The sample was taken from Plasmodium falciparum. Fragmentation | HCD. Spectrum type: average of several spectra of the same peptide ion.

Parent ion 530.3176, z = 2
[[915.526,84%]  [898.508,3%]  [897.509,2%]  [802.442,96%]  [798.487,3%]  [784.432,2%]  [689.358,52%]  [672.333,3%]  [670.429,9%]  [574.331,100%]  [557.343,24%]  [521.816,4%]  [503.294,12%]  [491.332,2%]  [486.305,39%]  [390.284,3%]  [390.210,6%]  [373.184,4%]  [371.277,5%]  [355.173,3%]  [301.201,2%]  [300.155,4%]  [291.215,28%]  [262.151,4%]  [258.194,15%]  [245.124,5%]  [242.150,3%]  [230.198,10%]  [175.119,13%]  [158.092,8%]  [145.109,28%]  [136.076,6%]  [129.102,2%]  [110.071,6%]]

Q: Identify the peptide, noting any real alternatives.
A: [iTRAQ4plex]-IIDALQSR
Reliability: 99%

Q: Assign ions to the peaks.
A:
* 574.331 = y5
* 802.442 = y7
* 689.358 = y6
* 486.305 = b3
* 145.109 = cleaved tag
* 557.343 = b4
* 258.194 = b1
* 175.119 = y1
* 503.294 = y4
* 230.198 = a1
* 670.429 = b5
* 158.092 = y1-NH3
* 390.210 = y3
* 371.277 = b2
* 245.124 = y2-NH3
* 300.155 = int. IDA
* 373.184 = y3-NH3
* 262.151 = y2
* 672.333 = y6-NH3
* 242.150 = int. LQ
* 798.487 = b6
* 784.432 = y7-H2O

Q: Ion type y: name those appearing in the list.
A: y1, y2, y3, y4, y5, y6 and y7.